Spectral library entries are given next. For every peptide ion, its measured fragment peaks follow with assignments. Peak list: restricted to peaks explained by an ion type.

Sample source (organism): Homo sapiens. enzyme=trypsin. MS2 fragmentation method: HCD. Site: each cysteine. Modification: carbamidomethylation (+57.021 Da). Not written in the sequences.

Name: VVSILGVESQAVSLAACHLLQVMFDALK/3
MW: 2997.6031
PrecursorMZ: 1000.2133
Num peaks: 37
101.072 17 imm. Q
120.082 75 imm. F
129.103 36 y1-H2O+
130.087 18 y1-NH3+
147.113 31 y1+
171.150 65 a2+
173.130 38 int. SI-CO
187.109 23 int. VS
199.145 74 b2+
201.124 45 int. SI
227.176 18 int. IL
228.135 10 int. QV
229.119 29 int. VE
260.198 20 y2+
268.167 100 b3-H2O+
286.177 52 b3+
287.136 23 int. SQA
314.209 20 y3-NH3+
331.235 20 y3+
371.265 18 a4+
381.252 80 b4-H2O+
399.265 16 b4+
724.369 18 y6+
823.431 19 y7+
908.972 20 y16++
951.494 20 y8+
994.033 10 y18++
994.527 26 prec-NH3+++
1064.570 22 y9+
1101.575 21 y20++
1102.078 31 y20++ 13C
1166.087 11 y21++
1244.141 25 y23++
1244.651 72 y23++ 13C
1314.699 19 y11+
1545.786 18 y13+
1816.937 19 y16+
Confidence: 99%

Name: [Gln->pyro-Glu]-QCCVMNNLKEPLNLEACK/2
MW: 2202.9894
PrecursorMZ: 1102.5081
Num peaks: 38
129.103 33 y1-H2O+
130.087 9 y1-NH3+
133.044 22 imm. C(cam)
147.113 8 y1+
228.134 5 int. NL
232.076 7 int. AC
272.072 10 b2+
289.134 6 y2-H2O+
307.145 53 y2+
325.190 6 int. PLN
360.137 6 int. MNN
378.182 49 y3+
432.103 66 b3+
489.217 5 y4-H2O+
503.174 19 a4+
507.224 29 y4+
531.171 82 b4+
620.308 10 y5+
662.217 16 b5+
734.347 23 y6+
771.909 9 y13++
837.423 9 y14++
847.432 8 y7+
873.266 6 b7-NH3+
890.298 24 b7+
927.467 7 y8-NH3+
944.491 100 y8+
966.971 7 y16++
986.349 6 b8-NH3+
1003.376 31 b8+
1055.519 20 y9-H2O+
1073.528 37 y9+
1093.992 8 prec-NH3++
1201.643 38 y10+
1260.504 32 b10+
1314.719 10 y11+
1542.815 10 y13+
1584.676 8 b13+
Confidence: 99%

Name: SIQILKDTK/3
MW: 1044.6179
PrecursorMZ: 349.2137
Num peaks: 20
129.103 26 y1-H2O+
130.087 3 y1-NH3+
147.113 7 y1+
173.129 100 a2+
201.124 9 b2+
214.155 3 int. IQ-CO
230.150 16 y2-H2O+
242.151 3 int. IQ
242.187 3 int. LK
248.161 56 y2+
329.183 2 b3+
357.216 2 int. LKD
363.189 3 y3+
414.255 2 y7-H2O++
414.750 2 y7-NH3++
470.295 2 int. ILKD
491.285 3 y4+
586.358 2 y5-H2O+
604.371 9 y5+
717.447 3 y6+
Confidence: 99%

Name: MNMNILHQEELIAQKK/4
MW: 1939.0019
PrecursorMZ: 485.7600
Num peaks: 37
110.072 22 imm. H
129.103 72 y1-H2O+
130.087 18 y1-NH3+
147.114 17 y1+
200.104 22 int. AQ
200.141 11 int. NI-CO
218.097 16 a2+
228.136 4 int. NI
229.066 43 b2-NH3+
243.135 4 int. EL
246.093 48 b2+
251.152 20 int. LH
257.163 9 int. QK
257.199 12 y2-H2O+
266.126 14 int. HQ
275.210 39 y2+
328.198 9 int. AQK
359.178 5 int. MNI
360.139 8 int. NMN
385.258 11 y3-H2O+
386.243 14 y3-NH3+
403.269 9 y3+
474.306 100 y4+
524.214 12 int. HQEE
587.390 45 y5+
612.347 25 y10++
660.371 10 y11-NH3++
668.890 14 y11++
700.480 15 y6+
725.428 5 y12++
782.447 18 y13++
829.522 12 y7+
958.559 12 y8+
1068.608 4 y9-H2O+
1069.601 9 y9-NH3+
1086.628 17 y9+
1240.542 5 b10+
Confidence: 99%

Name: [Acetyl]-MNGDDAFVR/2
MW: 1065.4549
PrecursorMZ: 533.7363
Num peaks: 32
120.082 4 imm. F
144.078 8 int. NG-CO
146.064 71 a1+
158.093 2 y1-NH3+
172.072 17 int. NG
174.059 47 b1+
175.120 40 y1+
257.161 4 y2-NH3+
274.188 26 y2+
287.100 8 int. NGD
288.106 10 b2+
334.141 2 int. DAF
345.124 4 b3+
359.120 2 int. GDDA
402.126 8 int. NGDD
404.229 5 y3-NH3+
421.257 42 y3+
438.205 9 y8-H2O++
447.210 2 y8++
492.294 65 y4+
558.155 2 b5-NH3+
575.180 2 b5+
589.313 2 y5-H2O+
607.322 71 y5+
646.221 2 b6+
704.342 4 y6-H2O+
722.349 40 y6+
761.367 4 y7-H2O+
779.370 100 y7+
875.403 4 y8-H2O+
876.388 67 y8-NH3+
893.414 77 y8+
Confidence: 99%